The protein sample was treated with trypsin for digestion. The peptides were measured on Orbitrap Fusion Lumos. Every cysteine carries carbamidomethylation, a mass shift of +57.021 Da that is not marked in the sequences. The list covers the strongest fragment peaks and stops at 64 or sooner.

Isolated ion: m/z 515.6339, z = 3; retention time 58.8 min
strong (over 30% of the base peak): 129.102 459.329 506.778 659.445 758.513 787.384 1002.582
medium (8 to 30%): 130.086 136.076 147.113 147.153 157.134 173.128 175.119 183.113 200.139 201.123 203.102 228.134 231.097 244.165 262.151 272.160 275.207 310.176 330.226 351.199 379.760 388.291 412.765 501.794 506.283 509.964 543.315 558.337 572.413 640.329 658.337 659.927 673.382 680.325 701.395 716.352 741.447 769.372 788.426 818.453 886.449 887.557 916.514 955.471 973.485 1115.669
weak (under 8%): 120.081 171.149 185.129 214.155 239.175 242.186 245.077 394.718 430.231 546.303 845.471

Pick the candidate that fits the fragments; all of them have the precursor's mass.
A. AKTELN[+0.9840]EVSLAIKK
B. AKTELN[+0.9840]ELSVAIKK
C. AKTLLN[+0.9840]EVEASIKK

Answer: A

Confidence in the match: 99%
Ions assigned: 147.113 [y_1+], 275.207 [y_2+], 388.291 [y_3+], 459.329 [y_4+], 572.413 [y_5+], 659.445 [y_6+], 330.226 [y_6++], 758.513 [y_7+], 379.760 [y_7++], 887.557 [y_8+], 1002.582 [y_9+], 501.794 [y_9++], 1115.669 [y_10+], 558.337 [y_10++], 673.382 [y_12++], 200.139 [b_2+], 430.231 [b_4+], 543.315 [b_5+], 272.160 [b_5++], 658.337 [b_6+], 787.384 [b_7+], 886.449 [b_8+], 973.485 [b_9+], 129.102 [y_1-H2O+], 130.086 [y_1-NH3+], 183.113 [b_2-NH3+], 640.329 [b_6-H2O+], 769.372 [b_7-H2O+], 955.471 [b_9-H2O+], 509.964 [prec-NH3+++], 157.134 [int LA-CO], 173.128 [int SL-CO], 185.129 [int LA], 201.123 [int SL], 203.102 [int TE-CO], 231.097 [int TE], 242.186 [int IK], 245.077 [int N[+0.9840]E]